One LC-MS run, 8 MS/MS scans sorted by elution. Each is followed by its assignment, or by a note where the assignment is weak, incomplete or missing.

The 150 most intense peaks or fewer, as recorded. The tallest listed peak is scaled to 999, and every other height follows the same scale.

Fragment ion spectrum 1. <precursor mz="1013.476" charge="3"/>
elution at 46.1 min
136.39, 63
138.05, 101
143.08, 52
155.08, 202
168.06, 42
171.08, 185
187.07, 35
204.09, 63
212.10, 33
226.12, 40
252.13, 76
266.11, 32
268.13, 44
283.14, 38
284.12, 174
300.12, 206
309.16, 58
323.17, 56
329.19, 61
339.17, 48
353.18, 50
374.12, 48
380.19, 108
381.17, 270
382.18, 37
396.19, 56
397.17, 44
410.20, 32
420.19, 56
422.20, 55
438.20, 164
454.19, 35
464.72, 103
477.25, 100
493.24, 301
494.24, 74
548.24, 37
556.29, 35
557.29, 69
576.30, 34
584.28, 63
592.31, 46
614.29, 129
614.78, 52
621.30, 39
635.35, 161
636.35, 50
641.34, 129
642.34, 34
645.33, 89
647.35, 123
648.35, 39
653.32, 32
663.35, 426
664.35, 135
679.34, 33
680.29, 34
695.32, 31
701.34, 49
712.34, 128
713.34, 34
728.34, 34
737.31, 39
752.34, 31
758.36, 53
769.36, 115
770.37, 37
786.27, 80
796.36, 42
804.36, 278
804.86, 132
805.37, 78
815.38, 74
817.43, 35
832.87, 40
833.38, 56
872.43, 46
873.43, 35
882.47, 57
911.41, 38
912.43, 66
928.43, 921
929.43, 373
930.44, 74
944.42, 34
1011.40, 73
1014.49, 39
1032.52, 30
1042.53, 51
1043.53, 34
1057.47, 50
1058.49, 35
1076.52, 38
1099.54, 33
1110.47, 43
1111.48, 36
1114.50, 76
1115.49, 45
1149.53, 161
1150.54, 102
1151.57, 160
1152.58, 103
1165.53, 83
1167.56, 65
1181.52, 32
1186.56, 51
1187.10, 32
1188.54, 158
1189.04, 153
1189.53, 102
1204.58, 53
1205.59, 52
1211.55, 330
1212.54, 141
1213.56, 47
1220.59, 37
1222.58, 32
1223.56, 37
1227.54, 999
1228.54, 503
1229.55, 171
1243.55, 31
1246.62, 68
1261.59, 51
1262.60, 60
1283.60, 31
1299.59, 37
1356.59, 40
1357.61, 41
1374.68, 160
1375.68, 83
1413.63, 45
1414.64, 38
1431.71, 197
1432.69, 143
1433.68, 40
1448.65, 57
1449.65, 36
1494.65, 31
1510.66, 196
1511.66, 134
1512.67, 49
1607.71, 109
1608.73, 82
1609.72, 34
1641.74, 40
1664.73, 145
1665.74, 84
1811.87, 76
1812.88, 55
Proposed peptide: GLP(ox)GPPGAPGPQGFQGPPGEP(ox)GEP(ox)GGSGPMGPR
Reliability: 0.55
Alternatives: GLPGPP(ox)GAPGPQGFQGPPGEP(ox)GEP(ox)GGSGPMGPR [0.15]
Ions assigned (first sequence): 1227.54 -> y13, 928.43 -> y10, 1228.54 -> y13 iso1, 663.35 -> b8, 929.43 -> y10 iso1, 804.36 -> y17²⁺, 381.17 -> internal PPGE, 300.12 -> internal GEP(ox), 155.08 -> internal GP, 1431.71 -> b16, 1510.66 -> y16, 171.08 -> internal P(ox)G, 284.12 -> internal PGE, 1229.55 -> y13 iso2, 635.35 -> a8, 1374.68 -> b15, 1188.54 -> y25²⁺, 1189.04 -> y25²⁺ iso1, 1664.73 -> y18, 664.35 -> b8 iso1, 1511.66 -> y16 iso1, 804.86 -> y17²⁺ iso1, 1607.71 -> y17, 380.19 -> internal PGPQ, 464.72 -> y10²⁺, 1189.53 -> y25²⁺ iso2, 477.25 -> internal PPGAPG, 645.33 -> b8-H2O, 1665.74 -> y18 iso1, 1375.68 -> b15 iso1, 1608.73 -> y17 iso1, 805.37 -> y17²⁺ iso2, 1114.50 -> y12, 1811.87 -> b20, 252.13 -> internal GPP, 815.38 -> y9, 930.44 -> y10 iso2, 557.29 -> y5, 1246.62 -> b14, 584.28 -> internal PGPQGF, 329.19 -> y3, 309.16 -> internal GPPG, 323.17 -> b4-H2O, 833.38 -> y18²⁺ iso1, 1812.88 -> b20 iso1, 422.20 -> internal P(ox)GPPG, 758.36 -> y8, 143.08 -> internal P(ox)G-CO, 1042.53 -> b12, 1057.47 -> y11, 636.35 -> a8 iso1, 1512.67 -> y16 iso2, 701.34 -> y7, 592.31 -> b7, 397.17 -> internal PGEP(ox), 268.13 -> internal P(ox)GP, 226.12 -> internal PQ, 1356.59 -> y14, 832.87 -> y18²⁺, 911.41 -> y10-NH3, 283.14 -> internal GPQ, 382.18 -> internal PPGE iso1, 817.43 -> b10, 187.07 -> internal GE, 454.19 -> internal PGEP(ox)G, 1043.53 -> b12 iso1, 1609.72 -> y17 iso2, 1099.54 -> b13, 266.11 -> internal PGE-H2O, 1243.55 -> y27-H2O²⁺

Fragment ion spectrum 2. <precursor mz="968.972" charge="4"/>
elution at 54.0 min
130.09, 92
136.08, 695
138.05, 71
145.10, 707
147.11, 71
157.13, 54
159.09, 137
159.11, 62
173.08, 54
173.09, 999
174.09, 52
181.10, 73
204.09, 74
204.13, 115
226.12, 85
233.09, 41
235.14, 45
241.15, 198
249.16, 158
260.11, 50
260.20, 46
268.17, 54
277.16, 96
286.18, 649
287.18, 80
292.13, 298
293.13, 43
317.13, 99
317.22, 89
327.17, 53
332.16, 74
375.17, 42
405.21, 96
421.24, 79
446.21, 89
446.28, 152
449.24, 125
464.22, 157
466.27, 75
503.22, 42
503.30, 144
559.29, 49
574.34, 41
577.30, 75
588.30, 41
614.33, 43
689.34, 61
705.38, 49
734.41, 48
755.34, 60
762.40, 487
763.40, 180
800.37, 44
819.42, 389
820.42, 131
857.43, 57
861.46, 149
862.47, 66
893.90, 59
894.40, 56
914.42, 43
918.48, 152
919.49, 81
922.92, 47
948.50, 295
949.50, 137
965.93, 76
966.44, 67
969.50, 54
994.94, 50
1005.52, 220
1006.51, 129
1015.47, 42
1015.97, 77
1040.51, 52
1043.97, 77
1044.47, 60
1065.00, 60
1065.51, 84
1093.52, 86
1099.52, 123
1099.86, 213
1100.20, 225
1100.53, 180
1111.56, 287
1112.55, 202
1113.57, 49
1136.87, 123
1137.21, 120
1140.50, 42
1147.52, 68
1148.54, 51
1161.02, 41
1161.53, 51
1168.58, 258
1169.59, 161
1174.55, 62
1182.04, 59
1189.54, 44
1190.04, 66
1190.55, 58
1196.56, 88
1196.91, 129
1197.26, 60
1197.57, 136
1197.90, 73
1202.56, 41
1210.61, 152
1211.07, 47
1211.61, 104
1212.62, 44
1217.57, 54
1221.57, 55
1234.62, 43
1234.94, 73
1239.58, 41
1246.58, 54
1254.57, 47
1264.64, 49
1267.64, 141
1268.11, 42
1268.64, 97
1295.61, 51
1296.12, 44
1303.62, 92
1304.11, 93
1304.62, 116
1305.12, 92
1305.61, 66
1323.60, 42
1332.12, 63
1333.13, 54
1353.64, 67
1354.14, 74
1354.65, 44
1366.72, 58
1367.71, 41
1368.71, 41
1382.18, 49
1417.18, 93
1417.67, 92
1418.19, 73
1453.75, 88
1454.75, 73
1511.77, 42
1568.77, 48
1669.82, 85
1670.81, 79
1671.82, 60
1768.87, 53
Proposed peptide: TAIYQPQTHPQPAPYGH(cam)C(cam)VTDSGVVYSVGMQWLK
Reliability: 0.60
Ions assigned: 173.09 -> b2, 145.10 -> a2, 136.08 -> imm Y, 286.18 -> b3, 762.40 -> y6, 292.13 -> internal YQ, 948.50 -> y8, 1111.56 -> y9, 1100.20 -> y29³⁺ iso2, 1099.86 -> y29³⁺ iso1, 1112.55 -> y9 iso1, 1100.53 -> y29³⁺ iso3, 763.40 -> y6 iso1, 249.16 -> internal IY-CO, 464.22 -> internal PQTH, 446.28 -> y3, 861.46 -> y7, 159.09 -> imm W, 949.50 -> y8 iso1, 449.24 -> b4, 1099.52 -> y29³⁺, 317.13 -> internal GMQ, 277.16 -> internal IY, 405.21 -> internal IYQ, 1417.18 -> y25²⁺, 130.09 -> y1-NH3, 1196.56 -> y31³⁺, 1453.75 -> y13, 1093.52 -> b19-H2O²⁺, 226.12 -> internal QP, 1669.82 -> y15, 287.18 -> b3 iso1, 421.24 -> a4, 1670.81 -> y15 iso1, 1043.97 -> b18-H2O²⁺, 577.30 -> b5, 332.16 -> internal APY, 1454.75 -> y13 iso1, 147.11 -> y1, 862.47 -> y7 iso1, 1332.12 -> b24²⁺, 689.34 -> internal PQTHPQ, 1671.82 -> y15 iso2, 1366.72 -> y12, 268.17 -> b3-H2O, 327.17 -> internal PQT, 174.09 -> b2 iso1, 1040.51 -> b9, 1295.61 -> y23-H2O²⁺, 260.11 -> internal C(cam)V, 1113.57 -> y9 iso2, 705.38 -> y5, 1568.77 -> y14, 260.20 -> y2, 1296.12 -> y23-H2O²⁺ iso1, 293.13 -> internal YQ iso1, 375.17 -> internal SVGM, 1323.60 -> b24-NH3²⁺, 1367.71 -> y12 iso1, 574.34 -> y4, 1368.71 -> y12 iso2

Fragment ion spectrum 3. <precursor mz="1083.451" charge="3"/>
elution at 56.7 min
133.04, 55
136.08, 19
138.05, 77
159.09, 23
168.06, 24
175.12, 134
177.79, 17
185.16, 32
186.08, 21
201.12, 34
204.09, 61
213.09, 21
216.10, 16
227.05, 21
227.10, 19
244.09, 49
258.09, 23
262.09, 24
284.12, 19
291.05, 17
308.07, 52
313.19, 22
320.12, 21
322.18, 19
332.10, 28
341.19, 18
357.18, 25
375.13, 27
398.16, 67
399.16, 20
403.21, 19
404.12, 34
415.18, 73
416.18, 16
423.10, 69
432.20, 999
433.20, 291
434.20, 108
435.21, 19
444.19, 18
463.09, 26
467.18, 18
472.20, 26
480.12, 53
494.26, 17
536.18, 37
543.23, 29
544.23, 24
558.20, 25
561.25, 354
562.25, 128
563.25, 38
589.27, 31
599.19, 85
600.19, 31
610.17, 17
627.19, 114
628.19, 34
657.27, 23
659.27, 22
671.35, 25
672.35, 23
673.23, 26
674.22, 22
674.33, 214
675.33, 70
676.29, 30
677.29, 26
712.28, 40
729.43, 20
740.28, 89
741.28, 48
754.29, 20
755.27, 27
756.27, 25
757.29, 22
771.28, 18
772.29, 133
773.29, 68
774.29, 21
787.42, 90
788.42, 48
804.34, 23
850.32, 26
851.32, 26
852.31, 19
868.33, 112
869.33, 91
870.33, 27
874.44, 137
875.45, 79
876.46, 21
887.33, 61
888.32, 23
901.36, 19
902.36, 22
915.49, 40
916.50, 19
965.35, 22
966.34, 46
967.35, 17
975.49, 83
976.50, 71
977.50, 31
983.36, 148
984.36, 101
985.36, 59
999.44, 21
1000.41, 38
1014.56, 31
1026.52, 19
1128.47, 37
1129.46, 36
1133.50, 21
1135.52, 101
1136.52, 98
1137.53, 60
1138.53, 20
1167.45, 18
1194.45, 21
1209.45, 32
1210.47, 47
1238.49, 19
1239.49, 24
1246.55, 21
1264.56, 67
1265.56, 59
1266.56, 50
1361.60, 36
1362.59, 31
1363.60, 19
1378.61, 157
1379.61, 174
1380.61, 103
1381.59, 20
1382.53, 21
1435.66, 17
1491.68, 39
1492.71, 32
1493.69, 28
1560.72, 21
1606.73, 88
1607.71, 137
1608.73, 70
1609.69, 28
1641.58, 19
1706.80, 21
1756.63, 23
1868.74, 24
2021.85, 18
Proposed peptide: C(cam)M(ox)DGFLQDPEGNC(cam)VDINEC(cam)TSLLEPC(cam)R at M+3
Reliability: 0.90
Alternatives: C(cam)M(ox)DGFLQDPEGN(deam)C(cam)VDINEC(cam)TSLLEPC(cam)R at M+2 [0.10]
Ions assigned (first sequence): 432.20 -> y3, 561.25 -> y4, 433.20 -> internal DGFL, 674.33 -> y5, 1379.61 -> y11 iso1, 1378.61 -> y11, 983.36 -> b8, 874.44 -> y7, 175.12 -> y1, 562.25 -> y4 iso1, 627.19 -> b5, 868.33 -> b7, 1380.61 -> y11 iso2, 1135.52 -> y9, 984.36 -> b8 iso1, 1136.52 -> y9 iso1, 869.33 -> b7 iso1, 787.42 -> y6, 740.28 -> b6, 1606.73 -> y13, 599.19 -> a5, 975.49 -> y8, 875.45 -> y7 iso1, 415.18 -> y3-NH3, 976.50 -> y8 iso1, 675.33 -> y5 iso1, 423.10 -> b3, 398.16 -> internal PEGN, 1264.56 -> y10, 1137.53 -> y9 iso2, 1265.56 -> y10 iso1, 985.36 -> b8 iso2, 133.04 -> a1, 480.12 -> b4, 308.07 -> b2, 1266.56 -> y10 iso2, 244.09 -> internal QD, 741.28 -> b6 iso1, 788.42 -> y6 iso1, 966.34 -> b8-NH3, 712.28 -> a6, 1491.68 -> y12, 563.25 -> y4 iso2, 404.12 -> internal NEC(cam), 201.12 -> internal SL, 628.19 -> b5 iso1, 1209.45 -> b10, 600.19 -> a5 iso1, 977.50 -> y8 iso2, 543.23 -> y4-H2O, 332.10 -> internal GNC(cam), 375.13 -> internal C(cam)VD, 870.33 -> b7 iso2, 851.32 -> b7-H2O iso1, 850.32 -> b7-H2O, 558.20 -> internal PEGNC(cam), 357.18 -> internal LQD, 262.09 -> internal C(cam)T, 258.09 -> internal PC(cam), 965.35 -> b8-H2O, 876.46 -> y7 iso2, 320.12 -> internal DGF, 213.09 -> internal DP, 1246.55 -> y10-H2O, 1138.53 -> y9 iso3, 227.10 -> internal PE, 284.12 -> internal PEG, 416.18 -> y3-NH3 iso1, 216.10 -> internal QD-CO

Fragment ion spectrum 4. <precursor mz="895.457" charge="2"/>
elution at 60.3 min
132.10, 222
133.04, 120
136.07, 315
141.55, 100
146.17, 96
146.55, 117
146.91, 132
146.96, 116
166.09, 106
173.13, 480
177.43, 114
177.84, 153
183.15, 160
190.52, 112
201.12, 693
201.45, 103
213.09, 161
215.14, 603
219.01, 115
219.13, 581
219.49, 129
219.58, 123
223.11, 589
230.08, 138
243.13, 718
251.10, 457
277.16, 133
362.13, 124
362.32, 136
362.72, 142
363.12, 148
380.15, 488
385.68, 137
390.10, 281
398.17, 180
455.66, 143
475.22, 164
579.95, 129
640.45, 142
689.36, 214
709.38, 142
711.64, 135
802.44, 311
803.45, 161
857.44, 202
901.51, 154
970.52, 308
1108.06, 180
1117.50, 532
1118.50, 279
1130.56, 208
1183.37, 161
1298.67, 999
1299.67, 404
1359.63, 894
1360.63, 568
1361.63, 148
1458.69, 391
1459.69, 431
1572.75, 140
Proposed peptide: IETELRDIC(cam)NDVLSL
Reliability: 0.99
Ions assigned: 1359.63 -> b11, 243.13 -> b2, 201.12 -> y2-H2O, 215.14 -> a2, 219.13 -> y2, 1360.63 -> b11 iso1, 1459.69 -> b12 iso1, 1458.69 -> b12, 970.52 -> b8, 390.10 -> internal C(cam)ND, 132.10 -> y1, 1130.56 -> b9, 857.44 -> b7, 1361.63 -> b11 iso2, 133.04 -> imm C(cam)

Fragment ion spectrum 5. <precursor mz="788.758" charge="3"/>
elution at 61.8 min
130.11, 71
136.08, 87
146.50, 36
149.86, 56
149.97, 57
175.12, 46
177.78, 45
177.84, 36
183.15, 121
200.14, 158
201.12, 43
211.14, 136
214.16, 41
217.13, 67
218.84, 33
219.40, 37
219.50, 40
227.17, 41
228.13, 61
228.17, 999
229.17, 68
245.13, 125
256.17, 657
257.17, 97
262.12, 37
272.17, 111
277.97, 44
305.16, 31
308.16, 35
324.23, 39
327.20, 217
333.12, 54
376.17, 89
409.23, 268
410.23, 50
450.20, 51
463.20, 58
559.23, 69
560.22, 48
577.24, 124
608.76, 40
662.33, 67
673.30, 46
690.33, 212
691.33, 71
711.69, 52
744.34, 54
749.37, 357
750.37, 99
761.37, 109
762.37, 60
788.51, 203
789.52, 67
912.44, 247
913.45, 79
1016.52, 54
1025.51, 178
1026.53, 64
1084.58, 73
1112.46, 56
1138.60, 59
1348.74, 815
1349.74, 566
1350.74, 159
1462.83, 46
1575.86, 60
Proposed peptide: (cam)-VVAPFMSNIPLLLYPQDHPR
Reliability: 0.70
Ions assigned: 228.17 -> a2, 1348.74 -> y11, 256.17 -> b2, 1349.74 -> y11 iso1, 749.37 -> y6, 409.23 -> y3, 912.44 -> y7, 327.20 -> b3, 690.33 -> internal PFMSNI, 1025.51 -> y8, 1350.74 -> y11 iso2, 200.14 -> internal NI-CO, 211.14 -> internal IP, 245.13 -> internal PF, 577.24 -> internal PFMSN, 183.15 -> internal IP-CO, 272.17 -> y2, 750.37 -> y6 iso1, 257.17 -> b2 iso1, 376.17 -> internal PFM, 136.08 -> imm Y, 913.45 -> y7 iso1, 691.33 -> internal PFMSNI iso1, 229.17 -> a2 iso1, 217.13 -> internal PF-CO, 228.13 -> internal NI, 1575.86 -> y13, 1138.60 -> y9, 463.20 -> internal PFMS, 333.12 -> internal MSN, 1016.52 -> b9, 410.23 -> y3 iso1, 175.12 -> y1, 227.17 -> internal LL, 324.23 -> internal IPL

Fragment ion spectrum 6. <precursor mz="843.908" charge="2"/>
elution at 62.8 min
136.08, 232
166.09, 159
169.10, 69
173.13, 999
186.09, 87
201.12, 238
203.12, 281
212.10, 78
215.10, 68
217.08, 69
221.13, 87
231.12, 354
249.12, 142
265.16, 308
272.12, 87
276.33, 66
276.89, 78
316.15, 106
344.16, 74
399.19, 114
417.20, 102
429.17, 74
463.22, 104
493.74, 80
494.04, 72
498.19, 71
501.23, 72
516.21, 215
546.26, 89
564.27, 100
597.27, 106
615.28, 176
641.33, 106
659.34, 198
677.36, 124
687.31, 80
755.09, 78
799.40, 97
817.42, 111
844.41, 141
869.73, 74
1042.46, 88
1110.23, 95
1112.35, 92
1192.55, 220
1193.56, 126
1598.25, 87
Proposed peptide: FTVDTISAGQGDVMVF
Reliability: 0.90
Ions assigned: 231.12 -> b2-H2O, 265.16 -> y2, 1192.55 -> b12, 659.34 -> b6-H2O, 166.09 -> y1, 249.12 -> b2, 1193.56 -> b12 iso1, 677.36 -> b6, 817.42 -> b8-H2O, 316.15 -> internal TVD, 463.22 -> b4, 417.20 -> internal TVDT, 564.27 -> b5, 546.26 -> b5-H2O, 272.12 -> internal GDV, 221.13 -> a2, 344.16 -> internal SAGQ

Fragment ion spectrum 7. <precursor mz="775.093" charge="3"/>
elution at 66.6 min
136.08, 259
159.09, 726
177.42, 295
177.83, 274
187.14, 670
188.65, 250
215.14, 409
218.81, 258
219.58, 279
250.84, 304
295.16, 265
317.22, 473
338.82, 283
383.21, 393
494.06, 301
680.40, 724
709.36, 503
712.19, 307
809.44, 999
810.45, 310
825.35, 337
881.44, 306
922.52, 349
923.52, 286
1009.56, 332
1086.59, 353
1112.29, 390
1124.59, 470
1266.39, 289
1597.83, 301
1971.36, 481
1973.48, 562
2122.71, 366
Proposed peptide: ITWFKPLAEIDSIELSYGIK
Reliability: 0.90
Ions assigned: 809.44 -> y7, 159.09 -> imm W, 680.40 -> y6, 187.14 -> a2, 317.22 -> y3, 1124.59 -> y10, 215.14 -> b2, 383.21 -> b3-H2O, 1086.59 -> b9, 922.52 -> y8, 1009.56 -> y9, 810.45 -> y7 iso1, 923.52 -> y8 iso1, 136.08 -> imm Y

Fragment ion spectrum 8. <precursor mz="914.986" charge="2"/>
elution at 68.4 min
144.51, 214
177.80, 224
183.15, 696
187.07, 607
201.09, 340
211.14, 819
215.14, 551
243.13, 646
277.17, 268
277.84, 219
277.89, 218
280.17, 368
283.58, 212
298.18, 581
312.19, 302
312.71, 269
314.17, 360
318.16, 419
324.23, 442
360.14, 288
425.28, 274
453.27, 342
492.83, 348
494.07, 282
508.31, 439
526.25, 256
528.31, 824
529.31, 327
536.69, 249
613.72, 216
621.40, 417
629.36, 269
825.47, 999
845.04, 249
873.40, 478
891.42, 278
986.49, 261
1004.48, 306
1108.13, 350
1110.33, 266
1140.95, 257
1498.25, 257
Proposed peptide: AELATEEFLPVTPILEG
Reliability: 0.90
Ions assigned: 825.47 -> y8, 528.31 -> y5, 187.07 -> y2-H2O, 298.18 -> internal PVT, 873.40 -> b8-H2O, 324.23 -> internal PIL, 508.31 -> internal PVTPI, 318.16 -> y3, 621.40 -> internal PVTPIL, 280.17 -> internal PVT-H2O, 314.17 -> b3, 453.27 -> internal PILE, 201.09 -> b2, 529.31 -> y5 iso1, 1004.48 -> b9, 312.19 -> internal TPI, 360.14 -> internal TEE, 891.42 -> b8, 425.28 -> internal TPIL, 629.36 -> y6, 986.49 -> b9-H2O

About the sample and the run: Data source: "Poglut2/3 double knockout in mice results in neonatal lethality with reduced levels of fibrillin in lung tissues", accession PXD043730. This one is from Mus musculus. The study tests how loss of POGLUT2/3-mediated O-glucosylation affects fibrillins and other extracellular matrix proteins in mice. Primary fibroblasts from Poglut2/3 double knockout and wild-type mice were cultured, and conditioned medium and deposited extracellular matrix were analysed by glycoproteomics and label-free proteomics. Digestion protease: trypsin. Instrument: Q Exactive (fragmentation by HCD).